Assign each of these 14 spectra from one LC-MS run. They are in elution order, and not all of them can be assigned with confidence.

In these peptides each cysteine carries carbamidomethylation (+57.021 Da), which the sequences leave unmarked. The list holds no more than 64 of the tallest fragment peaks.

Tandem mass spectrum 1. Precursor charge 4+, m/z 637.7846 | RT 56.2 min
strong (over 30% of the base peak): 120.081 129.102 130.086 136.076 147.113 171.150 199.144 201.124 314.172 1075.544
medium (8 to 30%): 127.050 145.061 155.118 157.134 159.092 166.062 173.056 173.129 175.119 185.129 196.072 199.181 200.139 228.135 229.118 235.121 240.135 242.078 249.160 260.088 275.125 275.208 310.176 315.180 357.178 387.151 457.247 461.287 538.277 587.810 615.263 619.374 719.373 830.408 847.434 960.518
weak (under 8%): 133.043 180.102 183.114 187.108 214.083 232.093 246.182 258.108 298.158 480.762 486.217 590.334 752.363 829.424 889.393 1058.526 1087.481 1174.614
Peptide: DGSIYPHHSDKFDM[+15.9949]DESLFYK as its M+1 isotope, probable, 90%
Elemental formula: C114H159N27O38S; Monoisotopic mass: 2546.1060 Da; Intensity explained: 37%; Protein's organism: Treponema denticola; Neutral mass: 2547.109 Da (M+1 peak)
Matched peaks:
immonium F	120.08
y1-H2O	129.10
y1-NH3	130.09
immonium Y	136.08
a2	145.06
y1	147.11
b2	173.06
a3	232.09
b3-H2O	242.08
b3	260.09
y2	310.18
y3	457.25
y14^2+	889.39

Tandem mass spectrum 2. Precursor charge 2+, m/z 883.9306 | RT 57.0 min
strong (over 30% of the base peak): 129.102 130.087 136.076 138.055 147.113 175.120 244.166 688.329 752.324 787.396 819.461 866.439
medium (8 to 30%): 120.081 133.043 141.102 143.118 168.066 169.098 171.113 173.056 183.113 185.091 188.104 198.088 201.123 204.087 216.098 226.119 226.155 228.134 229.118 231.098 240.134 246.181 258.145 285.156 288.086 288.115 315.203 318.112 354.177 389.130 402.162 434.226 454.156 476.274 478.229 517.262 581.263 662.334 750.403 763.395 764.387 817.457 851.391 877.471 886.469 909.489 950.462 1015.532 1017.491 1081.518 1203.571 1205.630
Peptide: IGINTGEMVVGNM[+15.9949]GTEK as its M+1 isotope, secure, 98%
Elemental formula: C72H124N20O27S2; Monoisotopic mass: 1764.8386 Da; Intensity explained: 35%; Protein's organism: Treponema denticola; Neutral mass: 1765.847 Da (M+1 peak)
Matched peaks:
y1-H2O	129.10
y1-NH3	130.09
a2	143.12
y1	147.11
b2	171.11
y2-H2O	258.15
y4	434.23
y5-CH4SO	517.26
y5	581.26
y7-CH4SO	688.33
y7	752.32
y8-CH4SO	787.40
y8	851.39
y9-CH4SO	886.47
y9	950.46
y12-CH4SO	1203.57

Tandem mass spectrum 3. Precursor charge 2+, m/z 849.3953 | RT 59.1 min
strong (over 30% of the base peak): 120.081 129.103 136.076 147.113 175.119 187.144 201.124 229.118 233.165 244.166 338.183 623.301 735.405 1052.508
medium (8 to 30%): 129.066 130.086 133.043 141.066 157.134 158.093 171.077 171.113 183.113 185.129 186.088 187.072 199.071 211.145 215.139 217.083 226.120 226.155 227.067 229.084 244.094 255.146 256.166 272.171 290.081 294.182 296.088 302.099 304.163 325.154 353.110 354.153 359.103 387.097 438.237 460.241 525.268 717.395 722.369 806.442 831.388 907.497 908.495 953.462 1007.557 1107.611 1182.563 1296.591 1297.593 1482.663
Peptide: DLIGEDTGSSVYTDPK as its M+1 isotope, probable, 85%
Elemental formula: C72H113N17O30; Monoisotopic mass: 1695.7839 Da; Intensity explained: 35%; Protein's organism: Treponema denticola; Neutral mass: 1696.776 Da (M+1 peak)
Matched peaks:
y1-H2O	129.10
y1-NH3	130.09
immonium Y	136.08
y1	147.11
a2	201.12
y2-H2O	226.16
b2	229.12
y2	244.17
GED internal	302.10
y4	460.24
y5	623.30
y6	722.37
y9	953.46

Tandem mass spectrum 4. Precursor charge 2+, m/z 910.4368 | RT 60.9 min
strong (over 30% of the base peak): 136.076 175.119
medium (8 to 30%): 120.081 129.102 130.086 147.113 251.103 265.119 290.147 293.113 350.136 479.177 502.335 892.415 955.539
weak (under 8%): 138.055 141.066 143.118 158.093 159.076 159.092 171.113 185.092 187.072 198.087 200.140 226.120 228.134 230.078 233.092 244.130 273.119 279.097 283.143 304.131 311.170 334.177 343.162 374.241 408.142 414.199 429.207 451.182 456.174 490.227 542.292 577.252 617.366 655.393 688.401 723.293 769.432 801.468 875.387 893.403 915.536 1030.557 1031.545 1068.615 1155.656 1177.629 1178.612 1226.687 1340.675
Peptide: ADYEYFDNLADKNIK as its M+1 isotope, secure, 99%
Elemental formula: C82H119N19O28; Monoisotopic mass: 1817.8472 Da; Intensity explained: 62%; Protein's organism: Treponema denticola; Neutral mass: 1818.859 Da (M+1 peak)
Matched peaks:
immonium F	120.08
y1-H2O	129.10
y1-NH3	130.09
immonium Y	136.08
y1	147.11
a2	159.08
b2	187.07
NL-CO internal	200.14
NL internal	228.13
DN internal	230.08
DK internal	244.13
DY-CO internal	251.10
YE-CO internal	265.12
DY internal	279.10
YE internal	293.11
DNL internal	343.16
b3	350.14
y3	374.24
DYE internal	408.14
DNLA internal	414.20
ADKN internal	429.21
a4	451.18
YEY internal	456.17
b4	479.18
y4	502.34
y5	617.37
y6	688.40
y8	915.54
y9	1030.56
y10	1177.63
y11	1340.68

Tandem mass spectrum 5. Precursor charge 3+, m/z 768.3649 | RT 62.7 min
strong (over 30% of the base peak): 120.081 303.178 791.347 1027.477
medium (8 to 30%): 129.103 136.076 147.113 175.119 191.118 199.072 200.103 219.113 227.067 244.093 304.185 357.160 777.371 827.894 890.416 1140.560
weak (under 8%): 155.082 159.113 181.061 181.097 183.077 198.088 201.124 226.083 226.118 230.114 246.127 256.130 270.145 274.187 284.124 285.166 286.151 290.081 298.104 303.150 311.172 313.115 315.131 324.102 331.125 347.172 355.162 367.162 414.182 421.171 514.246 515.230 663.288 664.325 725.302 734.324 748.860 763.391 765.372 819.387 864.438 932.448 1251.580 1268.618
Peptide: FAQDSVTGPMQLHVGANMDQR as its M+1 isotope, secure, 99%
Elemental formula: C96H152N30O32S2; Monoisotopic mass: 2301.0630 Da; Intensity explained: 69%; Protein's organism: Treponema denticola; Neutral mass: 2302.073 Da (M+1 peak)
Matched peaks:
immonium F	120.08
GP internal	155.08
y1	175.12
a2	191.12
AQ internal	200.10
VT internal	201.12
b2	219.11
QD internal	244.09
TGP internal	256.13
y2-H2O	285.17
y2-NH3	286.15
y2	303.18
QDS-H2O internal	313.12
AQD internal	315.13
QDS internal	331.13
b3	347.17
PMQ internal	357.16
GPMQ internal	414.18
y9^2+	514.25
y5	663.29
y6	734.32
y13^2+	748.86
y14^2+	777.37
y7	791.35
y15-NH3^2+	819.39
y15^2+	827.89
y8	890.42
y9	1027.48
y10	1140.56
y11	1268.62

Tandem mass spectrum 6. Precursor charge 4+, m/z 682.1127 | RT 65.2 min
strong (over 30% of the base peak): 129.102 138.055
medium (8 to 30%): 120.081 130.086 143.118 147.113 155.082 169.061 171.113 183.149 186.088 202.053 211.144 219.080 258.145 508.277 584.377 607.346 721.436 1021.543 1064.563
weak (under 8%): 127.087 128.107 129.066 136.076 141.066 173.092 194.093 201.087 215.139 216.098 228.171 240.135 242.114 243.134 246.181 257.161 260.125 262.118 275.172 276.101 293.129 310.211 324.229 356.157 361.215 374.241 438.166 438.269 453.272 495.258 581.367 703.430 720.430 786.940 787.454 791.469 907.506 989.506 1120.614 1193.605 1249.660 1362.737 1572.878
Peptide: AM[+15.9949]GQFNTSAVKPILEVNADHPLVQK as its M+2 isotope, secure, 98%
Elemental formula: C120H195N33O37S; Monoisotopic mass: 2722.4112 Da; Intensity explained: 42%; Protein's organism: Treponema denticola; Neutral mass: 2724.422 Da (M+2 peak)
Matched peaks:
immonium F	120.08
y1-H2O	129.10
y1-NH3	130.09
y1	147.11
b2-CH4SO	155.08
b2	219.08
TSA-H2O internal	242.11
y2-H2O	257.16
y2-NH3	258.15
TSA internal	260.13
y2	275.17
b3	276.10
PLV internal	310.21
PIL internal	324.23
y3	374.24
PLVQ internal	438.27
PILE internal	453.27
y5	584.38
y6	721.44
y14^2+	786.94
y8	907.51
y9	1021.54
y10	1120.61
y11	1249.66
y12	1362.74
y14	1572.88

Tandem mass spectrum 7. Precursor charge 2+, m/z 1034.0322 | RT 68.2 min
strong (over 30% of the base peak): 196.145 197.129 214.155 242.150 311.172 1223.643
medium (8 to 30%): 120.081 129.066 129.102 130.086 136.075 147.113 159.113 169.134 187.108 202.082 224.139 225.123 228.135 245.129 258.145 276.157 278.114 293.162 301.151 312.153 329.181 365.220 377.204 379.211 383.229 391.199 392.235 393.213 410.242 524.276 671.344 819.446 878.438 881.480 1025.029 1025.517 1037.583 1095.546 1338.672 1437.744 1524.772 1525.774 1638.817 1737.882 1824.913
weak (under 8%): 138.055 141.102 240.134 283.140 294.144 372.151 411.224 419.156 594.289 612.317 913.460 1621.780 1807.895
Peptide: QISVNSVDGERPLFFTEK as its M+1 isotope, secure, 99%
Elemental formula: C92H144N24O30; Monoisotopic mass: 2065.0480 Da; Intensity explained: 66%; Protein's organism: Treponema denticola; Neutral mass: 2066.050 Da (M+1 peak)
Matched peaks:
immonium F	120.08
y1-H2O	129.10
y1-NH3	130.09
y1	147.11
SV-CO internal	159.11
SV internal	187.11
NS internal	202.08
a2	214.16
b2-H2O	224.14
b2-NH3	225.12
b2	242.15
y2-H2O	258.15
y2	276.16
SVN-H2O internal	283.14
SVN internal	301.15
b3-H2O	311.17
b3-NH3	312.15
b3	329.18
y3	377.20
b4-H2O	410.24
b4-NH3	411.22
y4	524.28
y5	671.34
y7	881.48
parent-NH3^2+	1025.03
y8	1037.58
y10	1223.64
y11	1338.67
y12	1437.74
y13	1524.77
b14-NH3	1525.77
y14-NH3	1621.78
y14	1638.82
y15	1737.88
y16-NH3	1807.90
y16	1824.91

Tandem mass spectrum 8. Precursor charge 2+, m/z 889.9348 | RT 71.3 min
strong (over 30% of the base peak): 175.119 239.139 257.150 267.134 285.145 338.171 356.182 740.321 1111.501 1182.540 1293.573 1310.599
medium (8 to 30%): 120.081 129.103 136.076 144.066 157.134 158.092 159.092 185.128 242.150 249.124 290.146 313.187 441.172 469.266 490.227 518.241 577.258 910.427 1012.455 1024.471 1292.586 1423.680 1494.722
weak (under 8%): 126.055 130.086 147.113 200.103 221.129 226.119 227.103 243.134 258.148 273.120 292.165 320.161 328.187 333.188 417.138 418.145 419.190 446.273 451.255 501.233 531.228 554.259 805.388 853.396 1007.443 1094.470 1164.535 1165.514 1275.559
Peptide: [+42.0106]-ELAIQASNGIYSAEDR, favoured, 70%
Neutral mass: 1777.855 Da
Matched peaks:
immonium Y	136.08
a1	144.07
LA-CO internal	157.13
y1-NH3	158.09
y1	175.12
LA internal	185.13
QA internal	200.10
IQ internal	242.15
a2	257.15
b2-H2O	267.13
y2-NH3	273.12
b2	285.15
y2	290.15
AIQ internal	313.19
a3	328.19
b3-H2O	338.17
b3	356.18
y3	419.19
b4-H2O	451.26
b4	469.27
y4	490.23
y5	577.26
y6	740.32
y8	910.43
y9-NH3	1007.44
y9	1024.47
y10-NH3	1094.47
y10	1111.50
y11-H2O	1164.54
y11-NH3	1165.51
y11	1182.54
y12-H2O	1292.59
y12-NH3	1293.57
y12	1310.60
y13	1423.68
y14	1494.72

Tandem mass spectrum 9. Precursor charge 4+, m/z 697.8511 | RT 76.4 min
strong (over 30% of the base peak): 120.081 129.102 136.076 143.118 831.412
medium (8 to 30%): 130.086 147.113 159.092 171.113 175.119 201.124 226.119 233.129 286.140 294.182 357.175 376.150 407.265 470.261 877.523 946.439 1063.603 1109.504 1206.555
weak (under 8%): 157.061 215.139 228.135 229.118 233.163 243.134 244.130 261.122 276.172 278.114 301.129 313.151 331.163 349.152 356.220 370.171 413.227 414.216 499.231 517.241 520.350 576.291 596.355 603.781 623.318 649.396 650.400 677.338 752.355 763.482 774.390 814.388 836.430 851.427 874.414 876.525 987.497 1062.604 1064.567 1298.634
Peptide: GIDIEGISHVVNYAIPYDGPTYTHR as its M+1 isotope, probable, 90%
Elemental formula: C126H187N33O39; Monoisotopic mass: 2786.3664 Da; Intensity explained: 40%; Protein's organism: Treponema denticola; Neutral mass: 2787.375 Da (M+1 peak)
Matched peaks:
immonium Y	136.08
a2	143.12
b2	171.11
y1	175.12
b3	286.14
NYA internal	349.15
PYD internal	376.15
y3	413.23
y4	576.29
y10^2+	603.78
y5	677.34
y6	774.39
y7-NH3	814.39
y7	831.41
y8	946.44
y9	1109.50
y10	1206.56
b24-NH3^2+	1298.63

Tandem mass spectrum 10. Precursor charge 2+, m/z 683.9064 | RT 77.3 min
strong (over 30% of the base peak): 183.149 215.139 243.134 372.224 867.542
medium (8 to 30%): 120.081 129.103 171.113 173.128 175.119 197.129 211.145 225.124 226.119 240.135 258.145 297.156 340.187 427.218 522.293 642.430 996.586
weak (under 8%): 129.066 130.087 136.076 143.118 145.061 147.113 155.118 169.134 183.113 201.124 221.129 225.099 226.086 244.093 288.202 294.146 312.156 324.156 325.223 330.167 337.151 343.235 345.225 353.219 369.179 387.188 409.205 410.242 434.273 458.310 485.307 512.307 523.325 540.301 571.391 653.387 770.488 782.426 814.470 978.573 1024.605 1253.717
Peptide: EIVPIESLLPQK as its M+1 isotope, secure, 99%
Elemental formula: C63H108N14O19; Monoisotopic mass: 1364.7915 Da; Intensity explained: 37%; Protein's organism: Treponema denticola; Neutral mass: 1365.798 Da (M+1 peak)
Matched peaks:
y1-H2O	129.10
y1-NH3	130.09
y1	147.11
a2	215.14
b2-H2O	225.12
b2	243.13
y2-NH3	258.15
IES-H2O internal	312.16
IES internal	330.17
PIE internal	340.19
y3	372.22
PIES internal	427.22
y4	485.31
PIESL internal	540.30
PIESLL internal	653.39
y7	814.47
y9	1024.61

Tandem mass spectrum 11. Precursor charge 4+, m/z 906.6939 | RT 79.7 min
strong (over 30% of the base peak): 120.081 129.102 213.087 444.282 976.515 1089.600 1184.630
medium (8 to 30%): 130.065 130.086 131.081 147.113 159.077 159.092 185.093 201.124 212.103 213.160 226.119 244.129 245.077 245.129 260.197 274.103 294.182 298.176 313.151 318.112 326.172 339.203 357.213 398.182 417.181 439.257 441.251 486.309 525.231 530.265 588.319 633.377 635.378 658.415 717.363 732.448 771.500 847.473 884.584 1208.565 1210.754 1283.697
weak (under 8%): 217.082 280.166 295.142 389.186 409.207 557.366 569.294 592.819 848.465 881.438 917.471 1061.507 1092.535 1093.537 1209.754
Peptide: KPFLFVDEIISADENGSVSEHVFTQDEFFFK as its M+2 isotope, favoured, 80% or KPFLFVDEIISADEN[+0.9840]GSVSEHVFTQDEFFFK as its M+1 isotope, outside chance, 10%
The 1 Da shift has two readings: isotope or deamidation.
Protein's organism: Treponema denticola; Neutral mass: 3622.746 Da (M+2 peak)
Matched peaks, assuming the first:
immonium F	120.08
y1-H2O	129.10
y1-NH3	130.09
y1	147.11
GSV-H2O internal	226.12
GSV internal	244.13
SAD internal	274.10
y2	294.18
y3	441.25
b4	486.31
y4	588.32
b5	633.38
y5	717.36
b6	732.45
b7	847.47
b8	976.52
b9	1089.60
y9	1208.57

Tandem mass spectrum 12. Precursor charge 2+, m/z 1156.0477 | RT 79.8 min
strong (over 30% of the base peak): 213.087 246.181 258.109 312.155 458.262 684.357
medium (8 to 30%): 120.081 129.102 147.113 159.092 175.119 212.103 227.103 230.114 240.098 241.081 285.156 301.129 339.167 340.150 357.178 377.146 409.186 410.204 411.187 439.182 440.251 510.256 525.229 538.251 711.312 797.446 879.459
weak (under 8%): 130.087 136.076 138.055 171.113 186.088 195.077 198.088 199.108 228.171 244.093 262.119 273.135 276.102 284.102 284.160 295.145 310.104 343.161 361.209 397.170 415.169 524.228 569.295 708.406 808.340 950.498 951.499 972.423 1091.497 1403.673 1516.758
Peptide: QEVANWNFFFNDIPEPDVK as its M+2 isotope, outside chance, 35% or QEVANWN[+0.9840]FFFNDIPEPDVK as its M+1 isotope, outside chance, 20% or QEVAN[+0.9840]WNFFFNDIPEPDVK as its M+1 isotope, outside chance, 20% or QEVANWNFFFN[+0.9840]DIPEPDVK as its M+1 isotope, outside chance, 10%
The 1 Da shift has two readings: isotope or deamidation.
Protein's organism: Treponema denticola; Neutral mass: 2310.081 Da (M+2 peak)
Matched peaks, assuming the first:
immonium F	120.08
y1-H2O	129.10
y1-NH3	130.09
y1	147.11
immonium W	159.09
VA internal	171.11
AN internal	186.09
PE-CO internal	199.11
PD internal	213.09
PE internal	227.10
y2-H2O	228.17
a2	230.11
b2-H2O	240.10
b2-NH3	241.08
y2	246.18
b2	258.11
NF internal	262.12
NW-CO internal	273.14
VAN internal	285.16
FF internal	295.15
NW internal	301.13
PDV internal	312.16
b3-H2O	339.17
b3-NH3	340.15
NDI internal	343.16
b3	357.18
y3	361.21
FND internal	377.15
NFF internal	409.19
b4-H2O	410.20
b4-NH3	411.19
PEPD internal	439.18
y4-H2O	440.25
y4	458.26
b5-NH3	525.23
PEPDV internal	538.25
y5-H2O	569.30
y6	684.36
b6-NH3	711.31
y7	797.45
b8-NH3	972.42

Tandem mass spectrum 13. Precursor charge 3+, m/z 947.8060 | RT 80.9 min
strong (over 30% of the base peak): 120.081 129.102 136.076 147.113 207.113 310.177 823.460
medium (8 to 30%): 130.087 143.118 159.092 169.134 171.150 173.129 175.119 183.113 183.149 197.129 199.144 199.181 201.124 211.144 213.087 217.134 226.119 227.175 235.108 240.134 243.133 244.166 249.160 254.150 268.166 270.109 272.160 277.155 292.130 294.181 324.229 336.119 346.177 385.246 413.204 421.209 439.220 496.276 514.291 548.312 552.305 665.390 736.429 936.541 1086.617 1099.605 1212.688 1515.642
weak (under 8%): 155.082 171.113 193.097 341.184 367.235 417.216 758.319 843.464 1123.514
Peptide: SFGPDVDKNYGYDGIIYLSALLEYK as its M+1 isotope, secure, 99%
Elemental formula: C133H194N28O41; Monoisotopic mass: 2839.3956 Da; Intensity explained: 72%; Protein's organism: Treponema denticola; Neutral mass: 2840.396 Da (M+1 peak)
Matched peaks:
immonium F	120.08
y1-H2O	129.10
y1-NH3	130.09
immonium Y	136.08
GI-CO internal	143.12
y1	147.11
GP internal	155.08
GI internal	171.11
LS-CO internal	173.13
LS-H2O internal	183.11
II-CO internal	199.18
LS internal	201.12
a2	207.11
PD internal	213.09
II internal	227.18
b2	235.11
LE internal	243.13
IY-CO internal	249.16
LSA-H2O internal	254.15
GPD internal	270.11
LSA internal	272.16
IY internal	277.16
b3	292.13
y2	310.18
GYD internal	336.12
LSAL internal	385.25
y3-H2O	421.21
y3	439.22
y4	552.31
y5	665.39
y6	736.43
b14^2+	758.32
y7	823.46
y8	936.54
y9	1099.61
b10	1123.51
y10	1212.69
b14	1515.64

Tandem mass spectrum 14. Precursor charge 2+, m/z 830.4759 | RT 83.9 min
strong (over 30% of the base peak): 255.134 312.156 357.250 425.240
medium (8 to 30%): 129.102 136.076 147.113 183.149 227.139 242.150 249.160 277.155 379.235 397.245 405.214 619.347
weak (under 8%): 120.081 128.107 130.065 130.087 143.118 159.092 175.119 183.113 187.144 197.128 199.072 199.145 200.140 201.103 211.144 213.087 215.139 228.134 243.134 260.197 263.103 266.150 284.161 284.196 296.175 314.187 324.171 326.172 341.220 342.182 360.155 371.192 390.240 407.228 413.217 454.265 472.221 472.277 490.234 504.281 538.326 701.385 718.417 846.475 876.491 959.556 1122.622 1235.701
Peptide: [+26.0157]-IDGILYLQVFDPIK, probable, 90%
Monoisotopic mass: 1658.9283 Da; Intensity explained: 83%; Protein's organism: Treponema denticola; Neutral mass: 1658.937 Da
Matched peaks:
immonium F	120.08
y1-H2O	129.10
y1-NH3	130.09
immonium Y	136.08
y1	147.11
PI-CO internal	183.15
QV-CO internal	200.14
PI internal	211.14
DP internal	213.09
a2	227.14
QV internal	228.13
LQ internal	242.15
LY-CO internal	249.16
b2	255.13
y2	260.20
FD internal	263.10
LY internal	277.16
a3	284.16
GIL internal	284.20
b3	312.16
DPI internal	326.17
LQV internal	341.22
y3	357.25
FDP internal	360.16
ILY internal	390.24
a4	397.25
YLQ internal	405.21
b4-H2O	407.23
b4	425.24
y4-H2O	454.27
y4	472.28
QVFD internal	490.23
YLQV internal	504.28
b5	538.33
y5	619.35
b6	701.39
y6	718.42
y7	846.48
y8	959.56
y9	1122.62
y10	1235.70

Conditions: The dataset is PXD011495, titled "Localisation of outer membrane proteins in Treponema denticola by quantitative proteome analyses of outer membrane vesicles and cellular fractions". The material is from Treponema denticola ATCC 35405. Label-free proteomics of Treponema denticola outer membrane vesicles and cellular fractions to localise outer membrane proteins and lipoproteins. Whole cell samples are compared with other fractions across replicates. Digestion of the proteins employed trypsin. The mass spectrometer used was Q Exactive, with HCD as the fragmentation method.